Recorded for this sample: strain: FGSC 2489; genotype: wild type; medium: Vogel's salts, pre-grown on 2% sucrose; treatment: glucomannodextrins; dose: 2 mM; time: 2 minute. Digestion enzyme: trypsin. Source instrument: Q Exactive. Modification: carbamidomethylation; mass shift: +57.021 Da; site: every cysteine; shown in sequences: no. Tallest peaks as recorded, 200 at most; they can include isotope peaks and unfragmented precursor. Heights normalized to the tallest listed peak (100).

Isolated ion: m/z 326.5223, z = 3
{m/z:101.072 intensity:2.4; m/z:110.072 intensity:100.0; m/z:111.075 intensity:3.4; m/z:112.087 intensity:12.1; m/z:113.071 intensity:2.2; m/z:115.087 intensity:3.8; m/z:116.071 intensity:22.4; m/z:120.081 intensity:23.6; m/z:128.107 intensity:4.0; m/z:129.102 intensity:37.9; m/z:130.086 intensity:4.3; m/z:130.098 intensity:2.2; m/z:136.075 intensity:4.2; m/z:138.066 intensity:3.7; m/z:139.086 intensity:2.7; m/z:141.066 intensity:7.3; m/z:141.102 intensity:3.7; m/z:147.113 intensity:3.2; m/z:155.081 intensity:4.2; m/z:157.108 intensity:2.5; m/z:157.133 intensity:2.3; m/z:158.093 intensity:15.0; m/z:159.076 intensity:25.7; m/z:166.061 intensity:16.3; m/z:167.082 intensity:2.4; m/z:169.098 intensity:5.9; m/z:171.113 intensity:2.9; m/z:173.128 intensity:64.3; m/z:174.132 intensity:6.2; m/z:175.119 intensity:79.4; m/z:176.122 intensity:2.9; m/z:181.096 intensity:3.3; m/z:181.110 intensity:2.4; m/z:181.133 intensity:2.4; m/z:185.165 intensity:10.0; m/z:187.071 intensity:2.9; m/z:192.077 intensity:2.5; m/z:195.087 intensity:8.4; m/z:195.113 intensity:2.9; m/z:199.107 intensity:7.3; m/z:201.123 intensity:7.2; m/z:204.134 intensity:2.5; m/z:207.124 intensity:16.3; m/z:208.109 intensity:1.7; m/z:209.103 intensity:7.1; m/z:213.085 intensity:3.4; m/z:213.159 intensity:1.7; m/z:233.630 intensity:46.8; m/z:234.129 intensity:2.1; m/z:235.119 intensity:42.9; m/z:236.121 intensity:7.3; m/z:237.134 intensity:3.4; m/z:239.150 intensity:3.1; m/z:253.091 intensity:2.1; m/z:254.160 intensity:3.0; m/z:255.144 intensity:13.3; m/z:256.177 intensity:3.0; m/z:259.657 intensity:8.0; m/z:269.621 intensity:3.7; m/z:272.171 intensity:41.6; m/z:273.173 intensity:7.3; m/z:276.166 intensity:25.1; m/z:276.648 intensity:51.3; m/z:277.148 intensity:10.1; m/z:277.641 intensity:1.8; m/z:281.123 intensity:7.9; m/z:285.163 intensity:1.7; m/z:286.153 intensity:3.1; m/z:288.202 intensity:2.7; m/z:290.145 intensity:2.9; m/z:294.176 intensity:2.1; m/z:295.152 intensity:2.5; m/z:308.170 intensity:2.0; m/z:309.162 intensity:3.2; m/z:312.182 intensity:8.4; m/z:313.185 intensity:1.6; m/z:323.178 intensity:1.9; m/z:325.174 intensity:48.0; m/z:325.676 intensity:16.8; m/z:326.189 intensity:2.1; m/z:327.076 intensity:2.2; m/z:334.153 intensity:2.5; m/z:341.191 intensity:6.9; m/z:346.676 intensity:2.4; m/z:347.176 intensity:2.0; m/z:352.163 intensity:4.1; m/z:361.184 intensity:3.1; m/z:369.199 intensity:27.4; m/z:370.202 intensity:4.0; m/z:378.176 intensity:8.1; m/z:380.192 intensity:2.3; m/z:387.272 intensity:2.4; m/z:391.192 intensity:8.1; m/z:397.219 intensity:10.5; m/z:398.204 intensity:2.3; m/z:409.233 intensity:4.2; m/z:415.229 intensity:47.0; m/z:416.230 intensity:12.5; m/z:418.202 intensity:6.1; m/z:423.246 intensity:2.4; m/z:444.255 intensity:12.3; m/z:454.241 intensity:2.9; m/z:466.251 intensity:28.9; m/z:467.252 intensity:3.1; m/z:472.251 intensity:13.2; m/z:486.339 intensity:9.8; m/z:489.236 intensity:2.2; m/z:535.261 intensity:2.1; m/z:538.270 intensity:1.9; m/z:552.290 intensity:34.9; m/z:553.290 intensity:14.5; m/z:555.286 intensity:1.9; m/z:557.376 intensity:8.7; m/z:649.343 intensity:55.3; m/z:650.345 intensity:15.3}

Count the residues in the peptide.
Peptide length = 8 residues.

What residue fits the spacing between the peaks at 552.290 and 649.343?
Observed 97.053, residue mass 97.053, matched to proline (P).

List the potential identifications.
KSIPHE(+14.02)PR [0.90]

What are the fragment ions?
mz,ion
110.072,immonium H
175.119,y1
173.128,internal SI-CO
649.343,y5
276.648,y4(2+)
415.229,y3
235.119,internal PH
272.171,y2
552.290,y4
207.124,internal PH-CO
650.345,y5 iso1
158.093,y1-NH3
553.290,y4 iso1
255.144,y2-NH3
416.230,y3 iso1
112.087,immonium R-NH3
397.219,y3-H2O
277.148,y4(2+) iso1
378.176,internal PHE(+14.02)
281.123,internal HE(+14.02)
273.173,y2 iso1
199.107,b2-NH3
236.121,internal PH iso1
201.123,internal SI
174.132,internal SI-CO iso1
111.075,immonium H iso1
254.160,y2-H2O
176.122,y1 iso1
157.108,y1-H2O
398.204,y3-NH3
535.261,y4-NH3

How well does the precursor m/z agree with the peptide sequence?
Theoretical m/z 326.5224; mass error -0.4 ppm.

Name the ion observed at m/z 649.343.
The peak at m/z 649.343 belongs to y5, i.e. the last 5 residues (PHEPR), charge 1+.

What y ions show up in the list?
y1, y2, y3, y4 and y5.